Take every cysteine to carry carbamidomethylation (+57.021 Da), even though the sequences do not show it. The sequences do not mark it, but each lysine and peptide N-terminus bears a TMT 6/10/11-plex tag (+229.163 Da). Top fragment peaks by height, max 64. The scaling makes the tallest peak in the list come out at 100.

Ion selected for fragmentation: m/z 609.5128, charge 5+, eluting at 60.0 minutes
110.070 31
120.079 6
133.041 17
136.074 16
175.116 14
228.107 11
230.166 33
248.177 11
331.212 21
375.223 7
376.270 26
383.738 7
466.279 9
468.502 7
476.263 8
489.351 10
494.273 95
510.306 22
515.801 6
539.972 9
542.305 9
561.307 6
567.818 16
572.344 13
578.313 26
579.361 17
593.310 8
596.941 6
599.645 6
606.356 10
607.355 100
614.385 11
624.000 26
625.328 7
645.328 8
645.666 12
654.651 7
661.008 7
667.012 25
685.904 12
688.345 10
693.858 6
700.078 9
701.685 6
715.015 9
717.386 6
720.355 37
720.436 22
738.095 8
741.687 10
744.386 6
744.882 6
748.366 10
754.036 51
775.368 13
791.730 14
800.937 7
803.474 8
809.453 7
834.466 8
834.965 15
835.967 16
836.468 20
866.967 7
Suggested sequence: TYILTCEHDVLRDDGIM(+15.99)YAKR
Chance of being right: 99%
Modifications: oxidation on M17 | Theoretical neutral mass: 3042.5673 Da | Bonds covered: 12 of 20 | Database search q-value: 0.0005 | Protein: Neutral cholesterol ester hydrolase 1 (Nceh1, Q8BLF1) | Protein's organism: Mus musculus | Stretches of unproven order: V10-D14, G15-M17, Y18-K20
Labelled peaks: 110.070 is immonium H, 133.041 is immonium C(cam), 136.074 is immonium Y, 175.116 is y1, 230.166 is cleaved tag, 331.212 is b1, 375.223 is y4-17^2, 383.738 is y4^2, 466.279 is a2, 476.263 is b2-18, 494.273 is b2, 510.306 is y7-64^2, 542.305 is y7^2, 561.307 is y12^3, 579.361 is a3, 599.645 is y13^3, 607.355 is b3, 645.328 is y14^3, 645.666 is y14^3 M+1, 688.345 is y15^3, 720.436 is b4, 741.687 is y16^3, 775.368 is y17^3, 803.474 is b5-18

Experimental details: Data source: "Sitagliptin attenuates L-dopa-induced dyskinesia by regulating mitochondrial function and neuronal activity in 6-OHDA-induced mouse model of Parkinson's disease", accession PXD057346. The sample was prepared from Mus musculus. Conditions of this sample: run type: fraction series; material: striatum; mixed conditions: vehicle + L-dopa and sitagliptin + L-dopa; fraction: fraction 07. Digestion protease: trypsin. Fragmentation was carried out by HCD, with Orbitrap Exploris 240 as the instrument.